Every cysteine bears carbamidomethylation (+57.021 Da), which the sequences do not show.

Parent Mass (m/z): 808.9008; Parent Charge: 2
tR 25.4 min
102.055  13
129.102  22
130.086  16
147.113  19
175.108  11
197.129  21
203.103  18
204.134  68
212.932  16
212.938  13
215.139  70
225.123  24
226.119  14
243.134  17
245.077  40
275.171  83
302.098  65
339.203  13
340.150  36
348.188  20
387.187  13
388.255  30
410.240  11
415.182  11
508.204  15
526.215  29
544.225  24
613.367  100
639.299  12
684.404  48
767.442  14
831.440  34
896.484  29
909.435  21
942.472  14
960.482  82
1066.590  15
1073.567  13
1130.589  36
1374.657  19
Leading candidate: EIDEGIEM[Oxidation]APQIAGK
Certainty: 99%
Formula: C68H113N17O26S; Calculated monoisotopic mass: 1615.7763 Da; Matched intensity: 87%; Bonds covered: 11 of 14
Peak annotations: 147.113 y1, 204.134 y2, 275.171 y3, 388.255 y4, 613.367 y6, 684.404 y7, 831.440 y8, 960.482 y9, 1073.567 y10, 1130.589 y11, 1374.657 y13, 243.134 b2, 544.225 b5, 129.102 y1-18, 130.086 y1-17, 767.442 y8-64, 896.484 y9-64, 942.472 y9-18, 1066.590 y11-64, 225.123 b2-18, 340.150 b3-18, 526.215 b5-18, 639.299 b6-18, 102.055 a1, 215.139 a2, 226.119 PQ internal, 245.077 DE internal, 302.098 DEG internal, 339.203 PQI internal, 410.240 APQI internal, 415.182 IDEG internal

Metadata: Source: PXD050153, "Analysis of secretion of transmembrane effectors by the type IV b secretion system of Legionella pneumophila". Source species: Legionella pneumophila. Digestion enzyme: trypsin. Which instrument and fragmentation? Q Exactive and HCD.